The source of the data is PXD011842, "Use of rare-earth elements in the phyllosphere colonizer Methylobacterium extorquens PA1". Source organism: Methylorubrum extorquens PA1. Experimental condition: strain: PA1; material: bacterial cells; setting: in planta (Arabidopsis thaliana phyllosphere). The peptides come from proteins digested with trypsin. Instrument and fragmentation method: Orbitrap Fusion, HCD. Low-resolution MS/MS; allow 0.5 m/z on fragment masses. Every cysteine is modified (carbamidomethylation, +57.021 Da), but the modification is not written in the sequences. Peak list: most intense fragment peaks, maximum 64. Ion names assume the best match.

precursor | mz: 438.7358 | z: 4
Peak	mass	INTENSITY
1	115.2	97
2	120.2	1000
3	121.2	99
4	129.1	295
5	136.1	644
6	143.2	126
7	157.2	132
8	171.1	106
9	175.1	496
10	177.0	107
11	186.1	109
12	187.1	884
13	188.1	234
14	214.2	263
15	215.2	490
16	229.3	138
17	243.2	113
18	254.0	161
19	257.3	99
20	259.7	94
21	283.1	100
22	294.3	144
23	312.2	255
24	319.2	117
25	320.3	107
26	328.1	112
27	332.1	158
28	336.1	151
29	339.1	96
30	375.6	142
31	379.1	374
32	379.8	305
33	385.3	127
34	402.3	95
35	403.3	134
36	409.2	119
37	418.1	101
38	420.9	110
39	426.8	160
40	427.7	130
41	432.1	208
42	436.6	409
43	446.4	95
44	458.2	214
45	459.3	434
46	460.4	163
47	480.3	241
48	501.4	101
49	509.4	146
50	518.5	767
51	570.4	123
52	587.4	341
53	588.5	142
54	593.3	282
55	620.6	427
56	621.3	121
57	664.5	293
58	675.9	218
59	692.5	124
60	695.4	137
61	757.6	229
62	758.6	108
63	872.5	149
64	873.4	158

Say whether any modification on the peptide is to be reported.
Nope.

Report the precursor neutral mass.
Take the m/z, subtract 1.00728, multiply what remains by 4, and you get 1750.914 Da.

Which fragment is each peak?
y1+ = 175.1 | y2+ = 312.2 | y3+ = 459.3 | y4+ = 587.4 | y6+ = 757.6 | y7+ = 872.5 | y7++ = 436.6 | y8++ = 518.5 | y10++ = 620.6 | b2+ = 215.2 | b4+ = 385.3 | b6+ = 570.4 | a2+ = 187.1 | y2-H2O+ or y4++ = 294.3 | imm(F) = 120.2 | imm(Y) = 136.1 | y3+ 13C = 460.4 | y4+ 13C = 588.5 | y6+ 13C = 758.6

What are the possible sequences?
1) TLIGQGFYDGLKFHR (very strong, 99%)

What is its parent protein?
Peptidyl-prolyl cis-trans isomerase (KEC54_26210, A0A1P8QN12), residues 55 to 69 (not unique: other genes encoding it, 1).